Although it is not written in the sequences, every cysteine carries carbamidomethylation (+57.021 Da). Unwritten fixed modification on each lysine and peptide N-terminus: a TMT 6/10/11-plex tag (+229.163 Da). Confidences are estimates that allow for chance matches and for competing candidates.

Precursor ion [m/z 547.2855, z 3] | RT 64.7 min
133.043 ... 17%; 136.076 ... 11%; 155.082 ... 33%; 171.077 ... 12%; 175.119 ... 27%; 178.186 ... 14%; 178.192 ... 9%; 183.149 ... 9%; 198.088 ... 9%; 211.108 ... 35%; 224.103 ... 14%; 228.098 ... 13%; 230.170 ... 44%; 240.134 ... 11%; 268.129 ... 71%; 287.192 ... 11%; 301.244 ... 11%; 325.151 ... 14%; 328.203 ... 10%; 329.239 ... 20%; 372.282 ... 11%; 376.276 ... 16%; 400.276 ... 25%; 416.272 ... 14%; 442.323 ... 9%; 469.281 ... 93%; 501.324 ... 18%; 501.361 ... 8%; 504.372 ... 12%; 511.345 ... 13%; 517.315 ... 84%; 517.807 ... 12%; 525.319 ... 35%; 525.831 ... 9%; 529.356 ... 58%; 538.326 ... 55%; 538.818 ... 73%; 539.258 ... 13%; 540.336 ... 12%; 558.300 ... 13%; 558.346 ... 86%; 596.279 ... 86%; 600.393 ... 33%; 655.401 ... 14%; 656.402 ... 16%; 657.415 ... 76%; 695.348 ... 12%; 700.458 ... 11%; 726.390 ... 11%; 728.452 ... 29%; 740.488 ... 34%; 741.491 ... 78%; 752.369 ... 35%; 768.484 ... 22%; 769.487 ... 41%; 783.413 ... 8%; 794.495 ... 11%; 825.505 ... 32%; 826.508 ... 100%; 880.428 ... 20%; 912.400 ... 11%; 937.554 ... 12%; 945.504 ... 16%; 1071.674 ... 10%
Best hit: VSLAGACGVGGYGSR (confidence 0.99)
PTMs: only the fixed ones; Molecular formula: C66[13C]4H115N20[15N]O22S; Calculated mass: 1638.8351 Da; Mass error: -0.2 ppm; Intensity explained: 30%; Organism: Homo sapiens; Neutral mass: 1638.835 Da
Assignments: 133.043: immonium C(cam); 136.076: immonium Y; 175.119: y1; 230.170: intact tag; 301.244: a1; 329.239: b1; 416.272: b2; 501.361: a3; 511.345: b3-H2O; 529.356: b3; 539.258: y5; 596.279: y6; 600.393: b4; 657.415: b5; 695.348: y7; 700.458: a6; 728.452: b6; 752.369: y8; 912.400: y9; 945.504: b8

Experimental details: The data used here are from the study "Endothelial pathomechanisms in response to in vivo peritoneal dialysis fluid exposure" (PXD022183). Species: Homo sapiens. The study examines how exposure to conventional glucose-based peritoneal dialysis fluid changes the proteome of peritoneal vascular endothelium. Omental arterioles were micro-dissected from biopsies of children on peritoneal dialysis and of age-matched controls with normal renal function, then compared by TMT multiplexed proteomics; a parallel in vitro endothelial cell model tested dialysis fluid with and without alanyl-glutamine. Proteolytic enzyme: trypsin. The spectra come from Q Exactive, and fragmentation was by HCD.